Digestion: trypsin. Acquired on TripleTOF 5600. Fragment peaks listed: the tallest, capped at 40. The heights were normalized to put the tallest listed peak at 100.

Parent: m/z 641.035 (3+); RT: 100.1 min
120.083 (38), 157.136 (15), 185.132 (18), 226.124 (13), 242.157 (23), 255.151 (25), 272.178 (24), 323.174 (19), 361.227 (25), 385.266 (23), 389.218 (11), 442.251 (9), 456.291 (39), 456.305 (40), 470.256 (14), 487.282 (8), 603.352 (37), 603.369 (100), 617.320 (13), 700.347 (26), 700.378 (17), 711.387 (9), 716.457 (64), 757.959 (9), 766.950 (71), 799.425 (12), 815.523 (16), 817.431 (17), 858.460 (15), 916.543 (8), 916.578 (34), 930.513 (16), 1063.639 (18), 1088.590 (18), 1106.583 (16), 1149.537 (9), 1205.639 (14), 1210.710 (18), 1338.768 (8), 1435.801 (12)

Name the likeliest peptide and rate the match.
ALGFPPQFFTVLFAIPR [secure]

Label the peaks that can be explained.
ion	m/z
y5	603.369
y13^2+	766.950
y6	716.457
y4	456.291
F immonium	120.083
y8	916.578
y2-NH3	255.151
a4	361.227
y2	272.178
b3	242.157
y3	385.266
int(PPQ)	323.174
y9	1063.639
y10	1210.710
b2	185.132
y7	815.523
b10	1106.583
a2	157.136
b8	858.460
b11	1205.639
y12	1435.801
b4	389.218
b7	711.387
y11	1338.768
y16-H2O^2+	916.543